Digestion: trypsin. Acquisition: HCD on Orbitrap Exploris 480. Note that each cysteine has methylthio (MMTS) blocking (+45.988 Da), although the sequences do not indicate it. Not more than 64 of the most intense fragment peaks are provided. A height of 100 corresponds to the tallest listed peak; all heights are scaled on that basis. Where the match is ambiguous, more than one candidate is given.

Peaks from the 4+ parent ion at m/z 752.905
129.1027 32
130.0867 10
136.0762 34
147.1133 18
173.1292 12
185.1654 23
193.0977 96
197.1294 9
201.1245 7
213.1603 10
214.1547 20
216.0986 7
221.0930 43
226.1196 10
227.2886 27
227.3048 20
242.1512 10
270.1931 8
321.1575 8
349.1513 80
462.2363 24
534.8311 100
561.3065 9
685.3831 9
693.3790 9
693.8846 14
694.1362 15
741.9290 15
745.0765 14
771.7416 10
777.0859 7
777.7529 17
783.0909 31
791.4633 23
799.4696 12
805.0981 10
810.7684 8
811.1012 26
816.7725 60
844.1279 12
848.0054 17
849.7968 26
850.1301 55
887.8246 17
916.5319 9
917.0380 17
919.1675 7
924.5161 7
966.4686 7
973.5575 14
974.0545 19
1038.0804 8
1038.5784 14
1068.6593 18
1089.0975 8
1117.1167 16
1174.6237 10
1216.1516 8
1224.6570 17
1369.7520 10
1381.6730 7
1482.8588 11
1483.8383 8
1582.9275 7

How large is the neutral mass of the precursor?
Neutral mass = 4 × (m/z − 1.00728) = 3007.591 Da.

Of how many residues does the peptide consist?
27 residues.

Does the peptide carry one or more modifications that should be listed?
No, none to report.

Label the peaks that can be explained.
ion	m/z
y(1)-H2O	129.1027
y(1)-NH3	130.0867
immonium Y	136.0762
y(1)	147.1133
internal VT-CO	173.1292
internal IV-CO	185.1654
a(2)	193.0977
internal VT	201.1245
internal IV	213.1603
internal QI-CO	214.1547
internal TN	216.0986
b(2)	221.0930
internal QI	242.1512
internal LR	270.1931
a(3)	321.1575
b(3)	349.1513
b(4)	462.2363
y(10) 2+	534.8311
b(5)	561.3065
y(12) 2+	685.3831
y(13) 2+	741.9290
y(20) 3+	745.0765
y(21) 3+	783.0909
y(14) 2+	791.4633
y(8)	799.4696
y(22) 3+	816.7725
y(15) 2+	848.0054
y(23) 3+	849.7968
y(23) 3+ isotope	850.1301
y(16) 2+	916.5319
y(16) 2+ isotope	917.0380
y(17) 2+	973.5575
y(17) 2+ isotope	974.0545
y(18) 2+	1038.0804
y(18) 2+ isotope	1038.5784
y(10)	1068.6593
y(20) 2+	1117.1167
y(22)-NH3 2+	1216.1516
y(22) 2+	1224.6570
y(12)	1369.7520
y(13)	1482.8588

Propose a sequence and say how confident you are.
GYQIVTNGTENHLVLWDLRPLGLTGNK [very high, 99%]

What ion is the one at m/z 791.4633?
m/z 791.4633 is labelled y(14) 2+, which refers to the last 14 residues (VLWDLRPLGLTGNK), charge 2+.

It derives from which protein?
Serine hydroxymethyltransferase 4 (SHM4, O23254), residues 333 to 359 (not unique: other genes encoding it, 2).